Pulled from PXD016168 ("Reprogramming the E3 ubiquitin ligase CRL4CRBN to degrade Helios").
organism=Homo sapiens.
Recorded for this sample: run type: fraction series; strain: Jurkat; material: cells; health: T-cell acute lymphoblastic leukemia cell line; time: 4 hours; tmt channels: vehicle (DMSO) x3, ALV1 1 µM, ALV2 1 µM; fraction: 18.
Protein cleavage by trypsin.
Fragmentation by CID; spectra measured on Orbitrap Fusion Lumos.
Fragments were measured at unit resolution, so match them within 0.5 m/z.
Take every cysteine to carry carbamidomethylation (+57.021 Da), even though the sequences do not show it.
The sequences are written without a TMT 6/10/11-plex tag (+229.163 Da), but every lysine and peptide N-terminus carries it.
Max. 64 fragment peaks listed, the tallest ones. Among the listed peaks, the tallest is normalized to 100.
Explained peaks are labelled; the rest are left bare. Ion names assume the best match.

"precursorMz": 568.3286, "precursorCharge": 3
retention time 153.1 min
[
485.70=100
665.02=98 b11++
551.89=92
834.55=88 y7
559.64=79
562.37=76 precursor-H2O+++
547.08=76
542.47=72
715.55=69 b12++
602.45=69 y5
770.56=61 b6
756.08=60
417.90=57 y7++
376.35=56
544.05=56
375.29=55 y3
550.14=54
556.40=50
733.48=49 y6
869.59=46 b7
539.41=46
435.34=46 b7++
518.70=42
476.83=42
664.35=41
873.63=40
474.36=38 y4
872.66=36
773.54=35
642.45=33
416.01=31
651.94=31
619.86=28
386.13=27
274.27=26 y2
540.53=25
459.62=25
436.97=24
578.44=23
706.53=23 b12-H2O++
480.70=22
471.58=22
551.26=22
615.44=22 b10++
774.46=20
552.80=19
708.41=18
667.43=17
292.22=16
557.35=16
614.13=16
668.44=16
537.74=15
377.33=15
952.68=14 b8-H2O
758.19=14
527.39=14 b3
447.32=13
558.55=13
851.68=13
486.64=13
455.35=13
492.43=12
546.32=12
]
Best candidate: LALADGVTMQVTVR (prob. 99%)
PTMs: only the fixed ones
Chemical formula: C71[13C]4H132N19[15N]O22S
Calculated mass: 1701.9650 Da
Source protein: Coatomer subunit gamma-2 (COPG2, Q9UBF2)
Protein positions: 843-856
Neutral mass: 1701.964 Da
Residues whose order the peaks leave open: L1-L3, A4-G6, V13-R14